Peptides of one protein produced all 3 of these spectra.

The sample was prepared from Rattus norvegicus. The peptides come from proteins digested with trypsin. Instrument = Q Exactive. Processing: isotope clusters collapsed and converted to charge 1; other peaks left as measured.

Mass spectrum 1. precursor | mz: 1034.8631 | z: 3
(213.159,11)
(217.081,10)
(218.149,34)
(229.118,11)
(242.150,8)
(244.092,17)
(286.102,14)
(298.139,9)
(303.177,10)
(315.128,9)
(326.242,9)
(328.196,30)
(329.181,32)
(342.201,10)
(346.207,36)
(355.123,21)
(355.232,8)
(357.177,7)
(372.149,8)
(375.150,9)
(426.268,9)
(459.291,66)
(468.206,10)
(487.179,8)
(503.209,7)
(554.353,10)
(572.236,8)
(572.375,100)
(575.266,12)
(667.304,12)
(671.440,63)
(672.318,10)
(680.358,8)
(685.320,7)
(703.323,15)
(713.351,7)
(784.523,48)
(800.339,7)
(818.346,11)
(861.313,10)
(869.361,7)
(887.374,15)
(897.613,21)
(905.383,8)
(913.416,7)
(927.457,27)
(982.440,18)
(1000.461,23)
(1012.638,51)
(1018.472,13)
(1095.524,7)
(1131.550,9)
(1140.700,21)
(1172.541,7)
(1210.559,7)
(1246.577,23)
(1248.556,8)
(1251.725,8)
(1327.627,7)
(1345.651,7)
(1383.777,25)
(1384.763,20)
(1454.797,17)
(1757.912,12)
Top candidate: LSDSTAGADSLLDVSSEADQQDLLVLLQAK, 0.99
Ions assigned: y2 +AK 218.149, y3 +Q 346.207, y4 +L 459.291, y5 +L 572.375, y6 +V 671.440, y7 +L 784.523, y8 +L 897.613, y9 +D 1012.638, y10 +Q 1140.700, y12 +DQ 1383.777, y16 1757.912, b6 575.266, b8 +GA 703.323, b9 +D 818.346, b10 +S 905.383, b11 +L 1018.472, b12 +L 1131.550, b13 +D 1246.577, b14 +V 1345.651, y3-H2O 328.196, y3-NH3 329.181, y11-NH3 1251.725, b3-H2O 298.139, b8-H2O 685.320, b9-H2O 800.339, b10-H2O 887.374, b11-H2O 1000.461, b14-H2O 1327.627, internal LV 213.159, internal SE 217.081, internal LD 229.118, internal LQ 242.150, internal DQ 244.092, internal ADQ 315.128, internal LLV 326.242, internal LLD 342.201, internal LLQ 355.232, internal QDL 357.177, internal DQQ 372.149, internal DSTA 375.150, internal LLQA 426.268, internal DQQD 487.179

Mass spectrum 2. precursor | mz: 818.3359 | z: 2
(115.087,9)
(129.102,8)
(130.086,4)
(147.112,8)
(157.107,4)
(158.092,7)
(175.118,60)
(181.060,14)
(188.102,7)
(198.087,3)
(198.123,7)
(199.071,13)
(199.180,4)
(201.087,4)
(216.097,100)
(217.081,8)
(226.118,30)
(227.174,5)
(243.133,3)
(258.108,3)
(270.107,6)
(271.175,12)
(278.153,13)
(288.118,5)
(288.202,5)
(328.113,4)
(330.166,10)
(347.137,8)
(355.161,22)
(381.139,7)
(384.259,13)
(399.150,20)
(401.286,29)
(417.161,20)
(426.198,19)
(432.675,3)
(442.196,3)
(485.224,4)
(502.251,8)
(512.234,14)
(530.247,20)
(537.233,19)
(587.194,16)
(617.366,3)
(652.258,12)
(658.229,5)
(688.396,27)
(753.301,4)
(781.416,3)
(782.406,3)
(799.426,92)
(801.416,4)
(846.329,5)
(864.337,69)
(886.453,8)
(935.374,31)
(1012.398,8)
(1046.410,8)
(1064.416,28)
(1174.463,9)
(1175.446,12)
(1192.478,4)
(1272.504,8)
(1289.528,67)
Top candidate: SQMPQEAPDDSGDMK, 0.99
Ions assigned: y1 +K 147.112, y2 +M 278.153, y5 +SGD 537.233, y6 +D 652.258, y8 +PD 864.337, y8^2+ 432.675, y9 +A 935.374, y10 +E 1064.416, y11 +Q 1192.478, y12 +P 1289.528, b2 +SQ 216.097, b3 +M 347.137, y1-H2O 129.102, y1-NH3 130.086, y8-H2O 846.329, y10-H2O 1046.410, y11-H2O 1174.463, y11-NH3 1175.446, y12-NH3 1272.504, b2-H2O 198.087, b2-NH3 199.071, a2 188.102, internal PQ-CO 198.123, internal EA 201.087, internal PQ 226.118, internal QE 258.108, internal PDD 328.113, internal PQE 355.161, internal APDD 399.150, internal PQEA 426.198, internal PDDSGD 587.194

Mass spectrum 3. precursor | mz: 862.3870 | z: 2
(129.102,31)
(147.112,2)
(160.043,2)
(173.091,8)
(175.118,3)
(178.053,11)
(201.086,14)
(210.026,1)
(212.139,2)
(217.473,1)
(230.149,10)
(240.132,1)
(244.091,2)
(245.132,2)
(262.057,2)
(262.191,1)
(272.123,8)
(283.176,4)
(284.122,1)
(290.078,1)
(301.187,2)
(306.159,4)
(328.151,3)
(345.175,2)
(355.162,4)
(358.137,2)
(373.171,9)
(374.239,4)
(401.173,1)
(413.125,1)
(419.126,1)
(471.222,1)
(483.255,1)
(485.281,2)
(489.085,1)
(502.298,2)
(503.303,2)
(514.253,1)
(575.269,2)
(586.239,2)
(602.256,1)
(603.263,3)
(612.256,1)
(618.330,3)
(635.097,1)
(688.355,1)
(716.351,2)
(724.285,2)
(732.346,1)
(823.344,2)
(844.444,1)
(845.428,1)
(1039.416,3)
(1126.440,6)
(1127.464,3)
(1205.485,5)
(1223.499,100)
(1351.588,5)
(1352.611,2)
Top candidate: AEATKPSSEVC(cam)EEMR, 0.99
Ions assigned: y1 +R 175.118, y2 +M 306.159, y6 823.344, y8 +SE 1039.416, y9 +S 1126.440, y10 +P 1223.499, y10^2+ 612.256, y11 +K 1351.588, b2 +AE 201.086, b3 +A 272.123, b4 +T 373.171, y10-H2O 1205.485, b4-H2O 355.162, b5-H2O 483.255, a2 173.091, a4 345.175, internal TK-H2O 212.139, internal TK 230.149, internal ATK-H2O 283.176, internal C(cam)E 290.078, internal ATK 301.187

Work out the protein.
Ankycorbin (Rai14, Q5U312).

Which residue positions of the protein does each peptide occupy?
LSDSTAGADSLLDVSSEADQQDLLVLLQAK (326-355), AEATKPSSEVCEEMR (565-579), SQMPQEAPDDSGDMK (616-630).

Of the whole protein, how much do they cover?
60 of 978 residues covered (6%).